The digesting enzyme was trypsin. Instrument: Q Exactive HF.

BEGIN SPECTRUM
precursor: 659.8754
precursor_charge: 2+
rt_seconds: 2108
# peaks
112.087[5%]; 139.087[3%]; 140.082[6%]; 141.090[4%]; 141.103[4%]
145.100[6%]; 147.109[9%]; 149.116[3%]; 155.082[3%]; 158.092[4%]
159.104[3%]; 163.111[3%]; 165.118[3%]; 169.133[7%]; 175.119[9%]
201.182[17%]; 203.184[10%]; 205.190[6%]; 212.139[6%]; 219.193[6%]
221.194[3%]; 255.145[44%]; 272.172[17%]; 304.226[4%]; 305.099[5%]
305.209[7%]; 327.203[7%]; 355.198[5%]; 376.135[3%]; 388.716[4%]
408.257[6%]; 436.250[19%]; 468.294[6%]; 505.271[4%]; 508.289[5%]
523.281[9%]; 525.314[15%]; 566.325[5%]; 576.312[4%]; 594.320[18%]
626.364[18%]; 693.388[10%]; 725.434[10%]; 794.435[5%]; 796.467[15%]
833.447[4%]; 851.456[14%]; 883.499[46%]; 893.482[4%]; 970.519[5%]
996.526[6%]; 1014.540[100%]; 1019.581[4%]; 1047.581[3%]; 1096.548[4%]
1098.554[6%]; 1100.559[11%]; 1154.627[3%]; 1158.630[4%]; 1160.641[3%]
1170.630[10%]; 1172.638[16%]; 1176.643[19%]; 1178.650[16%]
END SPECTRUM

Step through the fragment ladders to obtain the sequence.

A neutral mass of 1317.736 Da follows from the precursor at m/z 659.8754 with charge 2+.

y fragments, read from the C-terminus, starting with one water and one proton (19.018):
y1 175.119: +156.101 = R
y2 272.172: +97.053 = P
y4 468.294: +196.122 = maybe P + V; order not shown
y5 525.314: +57.020 = G
y6 626.364: +101.050 = T
y7 725.434: +99.070 = V
y8 796.467: +71.033 = A
y9 883.499: +87.032 = S
How far from the last y ion to MH+? 435.24 = M with the terminal +304.21

b ions in order from the N-terminus, measured from a proton (1.007):
b1 436.250: +435.243 = M with the terminal +304.21
b2 523.281: +87.031 = S
b3 594.320: +71.039 = A
b4 693.388: +99.068 = V
b5 794.435: +101.047 = T
b6 851.456: +57.021 = G
b8 1047.581: +196.125 = maybe P + V; order not shown
From: last b ion; to: whole peptide (MH+ - H2O); difference: 253.15 = maybe P + R; order not shown

Putting the steps together: [+304.2054]-MSAVTG{196.125}PR. This is not a full sequence.

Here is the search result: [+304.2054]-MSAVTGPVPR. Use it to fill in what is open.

196.125: PV, 196.121 by calculation
Its calculated mass is 1317.738 Da, and the precursor gives 1317.736.

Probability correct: 99%
Peak labels:
m/z 883.499: y9
m/z 255.145: y2-NH3
m/z 436.250: b1
m/z 626.364: y6
m/z 594.320: b3
m/z 272.172: y2
m/z 796.467: y8
m/z 525.314: y5
m/z 851.456: b6
m/z 725.434: y7
m/z 693.388: b4
m/z 175.119: y1
m/z 523.281: b2
m/z 468.294: y4
m/z 408.257: a1
m/z 112.087: Imm-R-NH3
m/z 508.289: y5-NH3
m/z 566.325: a3
m/z 355.198: int. VTGP
m/z 794.435: b5
m/z 158.092: y1-NH3
m/z 576.312: b3-H2O
m/z 833.447: b6-H2O
m/z 505.271: b2-H2O
m/z 1019.581: a8
m/z 155.082: int. GP
m/z 1047.581: b8